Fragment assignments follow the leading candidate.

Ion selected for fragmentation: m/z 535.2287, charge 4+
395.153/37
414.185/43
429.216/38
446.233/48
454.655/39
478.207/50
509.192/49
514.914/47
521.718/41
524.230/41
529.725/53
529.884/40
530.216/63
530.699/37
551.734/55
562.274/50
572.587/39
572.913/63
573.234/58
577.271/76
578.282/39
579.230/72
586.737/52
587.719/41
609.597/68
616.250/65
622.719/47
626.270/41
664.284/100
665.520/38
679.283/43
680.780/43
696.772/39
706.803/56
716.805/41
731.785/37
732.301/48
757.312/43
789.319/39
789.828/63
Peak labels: 446.233: y4; 577.271: y5; 529.725: y10^2; 573.234: y11^2; 789.319: y15^2; 664.284: y18^3; 731.785: b13^2; 429.216: y4-17; 706.803: y14-18^2; 789.828: y15^2 iso1
Best candidate: FFEHFGDLSSADAVMNNAK, carrying a calcium ion in place of two protons (+37.947 Da) at an undetermined site
ID confidence: 0.35

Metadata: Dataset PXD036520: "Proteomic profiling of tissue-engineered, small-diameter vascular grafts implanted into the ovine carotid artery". The biological material was derived from Ovis aries. Protease for the digest: trypsin. The instrument in this experiment was timsTOF Pro.